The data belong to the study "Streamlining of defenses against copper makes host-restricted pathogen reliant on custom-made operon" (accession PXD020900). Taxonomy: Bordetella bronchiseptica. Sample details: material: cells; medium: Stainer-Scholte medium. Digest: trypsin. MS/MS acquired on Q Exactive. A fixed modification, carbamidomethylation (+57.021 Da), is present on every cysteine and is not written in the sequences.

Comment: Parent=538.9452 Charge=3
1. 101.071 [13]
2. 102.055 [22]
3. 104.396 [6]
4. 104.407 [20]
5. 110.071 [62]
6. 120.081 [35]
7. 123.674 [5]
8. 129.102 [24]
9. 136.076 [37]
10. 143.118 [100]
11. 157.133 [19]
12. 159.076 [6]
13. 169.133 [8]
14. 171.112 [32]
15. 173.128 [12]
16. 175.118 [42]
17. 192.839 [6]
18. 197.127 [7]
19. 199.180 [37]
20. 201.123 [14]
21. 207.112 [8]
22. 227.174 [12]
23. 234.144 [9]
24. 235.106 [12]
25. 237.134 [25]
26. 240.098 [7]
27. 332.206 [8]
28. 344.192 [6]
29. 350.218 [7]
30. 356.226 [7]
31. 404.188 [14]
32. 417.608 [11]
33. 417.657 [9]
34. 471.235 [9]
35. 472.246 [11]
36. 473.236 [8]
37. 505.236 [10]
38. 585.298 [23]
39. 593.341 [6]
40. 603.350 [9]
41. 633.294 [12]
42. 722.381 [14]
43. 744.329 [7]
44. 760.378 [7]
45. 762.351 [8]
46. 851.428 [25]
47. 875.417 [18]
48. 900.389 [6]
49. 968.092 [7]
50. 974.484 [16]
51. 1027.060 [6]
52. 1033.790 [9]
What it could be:
#1 GLAYVHVIEGATGGDR: near certain, 99%
Calculated mass: 1613.8162 Da | Explained intensity: 52% | Cleavages seen: 7 of 15 | From protein: Oxidoreductase, FAD/FMN dependent (L490_1540, A0ABR4R986) | Residues: 260-275 | Organism: Bordetella bronchiseptica | Measured neutral mass: 1613.814 Da | Order not fixed by the main ion series: G1-L2, A3-H6, I8-E9, G10-A11, G13-D15
Peak labels:
imm E: 102.06
imm H: 110.07
imm Y: 136.08
a2: 143.12
int. TG: 159.08
b2: 171.11
y1: 175.12
int. AY-CO: 207.11
int. AY: 235.11
int. VH: 237.13
int. HVI: 350.22
y4: 404.19
int. AYVH: 471.24
y5: 505.24
y7: 633.29
y8-H2O: 744.33
y9: 875.42
y10: 974.48